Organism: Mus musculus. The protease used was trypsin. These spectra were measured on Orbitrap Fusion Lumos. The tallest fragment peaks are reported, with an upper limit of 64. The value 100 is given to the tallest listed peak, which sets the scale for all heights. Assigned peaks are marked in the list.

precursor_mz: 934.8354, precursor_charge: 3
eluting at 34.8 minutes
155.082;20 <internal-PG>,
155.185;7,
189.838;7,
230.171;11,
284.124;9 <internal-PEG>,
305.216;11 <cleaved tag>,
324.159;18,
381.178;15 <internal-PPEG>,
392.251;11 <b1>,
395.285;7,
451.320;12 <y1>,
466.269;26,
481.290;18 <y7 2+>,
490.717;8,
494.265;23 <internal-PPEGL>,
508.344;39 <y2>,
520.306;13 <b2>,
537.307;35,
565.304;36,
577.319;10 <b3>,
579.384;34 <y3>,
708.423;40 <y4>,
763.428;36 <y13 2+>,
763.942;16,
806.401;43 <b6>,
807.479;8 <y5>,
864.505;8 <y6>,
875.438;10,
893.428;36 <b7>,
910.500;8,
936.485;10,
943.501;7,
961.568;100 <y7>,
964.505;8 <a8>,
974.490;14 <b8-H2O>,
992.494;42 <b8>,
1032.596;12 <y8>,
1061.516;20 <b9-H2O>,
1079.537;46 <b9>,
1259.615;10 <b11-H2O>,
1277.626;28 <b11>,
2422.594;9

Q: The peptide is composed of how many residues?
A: 24 residues long.

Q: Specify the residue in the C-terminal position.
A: Lysine (K)

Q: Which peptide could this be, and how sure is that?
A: [+304.2071]-SQGGGDSVSPTPPEGLAPGVEAGK[+304.2071] (99%)

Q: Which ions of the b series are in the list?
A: b1, b2, b3, b6, b7, b8, b9 and b11.